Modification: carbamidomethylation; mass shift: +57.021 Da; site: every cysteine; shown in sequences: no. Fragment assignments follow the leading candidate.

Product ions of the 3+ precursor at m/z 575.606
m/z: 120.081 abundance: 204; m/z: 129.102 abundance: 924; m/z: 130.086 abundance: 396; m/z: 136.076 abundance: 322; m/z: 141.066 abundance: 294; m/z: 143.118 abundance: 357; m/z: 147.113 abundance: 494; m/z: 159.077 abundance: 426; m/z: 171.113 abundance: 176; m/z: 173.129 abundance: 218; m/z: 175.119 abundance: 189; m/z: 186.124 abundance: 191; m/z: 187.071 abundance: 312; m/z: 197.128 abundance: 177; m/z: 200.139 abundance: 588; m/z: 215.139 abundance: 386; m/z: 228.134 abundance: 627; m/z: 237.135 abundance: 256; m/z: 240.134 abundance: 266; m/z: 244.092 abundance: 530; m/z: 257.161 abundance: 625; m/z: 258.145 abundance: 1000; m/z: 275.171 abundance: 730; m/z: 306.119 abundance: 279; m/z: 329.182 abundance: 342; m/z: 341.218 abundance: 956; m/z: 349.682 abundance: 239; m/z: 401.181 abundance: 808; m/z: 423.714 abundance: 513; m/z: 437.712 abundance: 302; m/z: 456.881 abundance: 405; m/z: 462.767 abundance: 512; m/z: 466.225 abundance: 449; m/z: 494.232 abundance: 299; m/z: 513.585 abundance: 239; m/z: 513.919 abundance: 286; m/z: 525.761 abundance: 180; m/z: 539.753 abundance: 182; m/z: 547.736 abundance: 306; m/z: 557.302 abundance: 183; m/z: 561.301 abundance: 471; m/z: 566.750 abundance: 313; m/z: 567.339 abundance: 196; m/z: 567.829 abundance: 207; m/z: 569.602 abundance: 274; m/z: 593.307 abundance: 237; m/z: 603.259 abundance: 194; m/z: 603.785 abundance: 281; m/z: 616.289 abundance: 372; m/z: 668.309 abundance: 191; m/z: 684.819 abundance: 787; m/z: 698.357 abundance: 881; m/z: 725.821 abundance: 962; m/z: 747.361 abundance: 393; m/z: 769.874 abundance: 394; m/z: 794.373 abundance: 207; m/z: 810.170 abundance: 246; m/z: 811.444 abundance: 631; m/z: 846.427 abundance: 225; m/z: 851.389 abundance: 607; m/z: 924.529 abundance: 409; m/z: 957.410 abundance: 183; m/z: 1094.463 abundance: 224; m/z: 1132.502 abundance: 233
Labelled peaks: 120.081 (imm(F)) | 129.102 (y1-H2O) | 130.086 (y1-NH3) | 143.118 (internal GI-CO) | 147.113 (y1) | 159.077 (a2) | 171.113 (internal GI) | 187.071 (b2) | 237.135 (internal HV) | 244.092 (b3) | 257.161 (y2-H2O) | 258.145 (y2-NH3) | 275.171 (y2) | 437.712 (b9++) | 466.225 (b10++) | 494.232 (b5) | 513.585 (y14+++) | 513.919 (y14+++ M+1) | 539.753 (b11++) | 566.750 (y10++) | 569.602 (prec-H2O+++) | 593.307 (b6) | 603.785 (b12++) | 616.289 (y11++) | 668.309 (b13++) | 684.819 (y12++) | 725.821 (b14++) | 769.874 (y14++) | 794.373 (y6) | 851.389 (y7) | 1132.502 (y10)
Rank 1: GEGIHVSGHGFQEDQK - almost certain, 99%
Chemical formula: C73H109N23O26
Intensity explained: 52%
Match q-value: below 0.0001
Residues whose order the peaks leave open: G1-E2, S7-H9

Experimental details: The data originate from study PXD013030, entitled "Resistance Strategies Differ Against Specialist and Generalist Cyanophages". Sample conditions: organism: Synechococcus; treatment: cyanophage infection. Digestion was done with trypsin. Note that the data were acquired on Q Exactive with HCD fragmentation.